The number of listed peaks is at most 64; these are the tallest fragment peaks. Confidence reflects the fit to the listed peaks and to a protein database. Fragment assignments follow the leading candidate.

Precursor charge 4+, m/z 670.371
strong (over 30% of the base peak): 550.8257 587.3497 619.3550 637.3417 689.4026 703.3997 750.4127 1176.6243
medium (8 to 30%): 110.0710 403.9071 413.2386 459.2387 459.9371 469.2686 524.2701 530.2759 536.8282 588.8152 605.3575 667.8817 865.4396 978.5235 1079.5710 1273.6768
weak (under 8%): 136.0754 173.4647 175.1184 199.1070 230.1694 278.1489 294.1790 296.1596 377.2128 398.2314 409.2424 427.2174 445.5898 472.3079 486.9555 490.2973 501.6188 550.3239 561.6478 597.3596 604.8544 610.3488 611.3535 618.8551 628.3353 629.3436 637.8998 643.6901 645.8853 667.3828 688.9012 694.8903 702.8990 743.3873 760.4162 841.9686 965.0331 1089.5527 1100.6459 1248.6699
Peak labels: 175.1184 [y1], 377.2128 [y3], 490.2973 [y4], 587.3497 [y5], 294.1790 [y5²⁺], 750.4127 [y6], 865.4396 [y7], 978.5235 [y8], 1079.5710 [y9], 1176.6243 [y10], 588.8152 [y10²⁺], 1273.6768 [y11], 637.3417 [y11²⁺], 459.2387 [b2], 530.2759 [b3], 629.3436 [b4], 743.3873 [b5], 1100.6459 [b6], 550.8257 [b6²⁺], 619.3550 [b7²⁺], 413.2386 [b7³⁺], 667.8817 [b8²⁺], 445.5898 [b8³⁺], 703.3997 [b9²⁺], 469.2686 [b9³⁺], 501.6188 [b10³⁺], 965.0331 [b14²⁺], 643.6901 [b14³⁺], 628.3353 [y11-H2O²⁺], 610.3488 [b7-H2O²⁺], 694.8903 [b9-NH3²⁺], 841.9686 [b12-H2O²⁺], 199.1070 [internal PT], 278.1489 [internal PPT-H2O], 296.1596 [internal PPT], 409.2424 [internal PPTI], 427.2174 [internal PTID], 472.3079 [internal NK[TMT6plex]], 524.2701 [internal PPTID], 110.0710 [Imm-H], 136.0754 [Imm-Y], 230.1694 [whole tag]
Top hit: [TMT6plex]-NDAVNK[TMT6plex]HPAPPTIDYPLTTR, secure, 99%
Modifications: a TMT 6/10/11-plex tag on the N-terminus and a TMT 6/10/11-plex tag on K6
Formula: C114[13C]8H194N30[15N]2O35
Explained intensity: 80%
Cleavages seen: 17 of 19
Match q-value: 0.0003
From protein: Uncharacterized protein (CTHT_0013550, G0S1G8)
Protein positions: 8-27
Protein's organism: Chaetomium thermophilum
Order taken from the database: N1-D2

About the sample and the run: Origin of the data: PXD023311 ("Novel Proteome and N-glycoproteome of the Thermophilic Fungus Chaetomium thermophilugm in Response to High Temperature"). Source species: Thermochaetoides thermophila. Recorded for this sample: strain: CGMCC 3.17990; material: mycelium; medium: CCM medium; time: 3 days growth; temperature: 30, 50 and 55 °C mixed in one TMT set; fraction: 8. Protease: trypsin. Instrument: Q Exactive Plus, HCD.